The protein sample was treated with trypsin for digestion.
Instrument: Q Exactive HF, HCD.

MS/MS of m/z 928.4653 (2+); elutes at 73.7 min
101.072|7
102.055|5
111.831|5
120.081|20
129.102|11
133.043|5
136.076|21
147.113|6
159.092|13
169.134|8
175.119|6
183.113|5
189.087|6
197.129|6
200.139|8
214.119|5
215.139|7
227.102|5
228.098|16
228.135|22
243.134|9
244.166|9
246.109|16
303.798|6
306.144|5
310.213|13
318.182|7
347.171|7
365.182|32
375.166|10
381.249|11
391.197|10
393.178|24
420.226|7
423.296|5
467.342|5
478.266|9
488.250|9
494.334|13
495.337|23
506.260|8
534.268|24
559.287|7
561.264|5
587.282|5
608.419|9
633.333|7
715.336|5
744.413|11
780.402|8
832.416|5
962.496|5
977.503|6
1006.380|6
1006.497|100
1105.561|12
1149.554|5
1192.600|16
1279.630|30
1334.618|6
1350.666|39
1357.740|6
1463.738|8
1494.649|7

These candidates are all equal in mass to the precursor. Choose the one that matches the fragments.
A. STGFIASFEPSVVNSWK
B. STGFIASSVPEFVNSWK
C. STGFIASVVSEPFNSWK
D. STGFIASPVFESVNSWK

Which one? B, STGFIASSVPEFVNSWK.

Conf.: very strong
Identified fragments: 102.06 (immonium E) | 120.08 (immonium F) | 129.10 (y1-18) | 147.11 (y1) | 159.09 (immonium W) | 169.13 (internal VP-28) | 189.09 (b2) | 197.13 (internal VP) | 214.12 (internal VN) | 227.10 (internal PE) | 228.10 (b3-18) | 246.11 (b3) | 306.14 (internal TGF) | 318.18 (internal GFI) | 365.18 (a4) | 375.17 (b4-18) | 393.18 (b4) | 420.23 (y3) | 478.27 (a5) | 488.25 (b5-18) | 506.26 (b5) | 534.27 (y4) | 559.29 (b6-18) | 587.28 (internal PEFVN) | 633.33 (y5) | 780.40 (y6) | 832.42 (b9-18) | 1006.50 (y8) | 1105.56 (y9) | 1192.60 (y10) | 1279.63 (y11) | 1350.67 (y12) | 1463.74 (y13)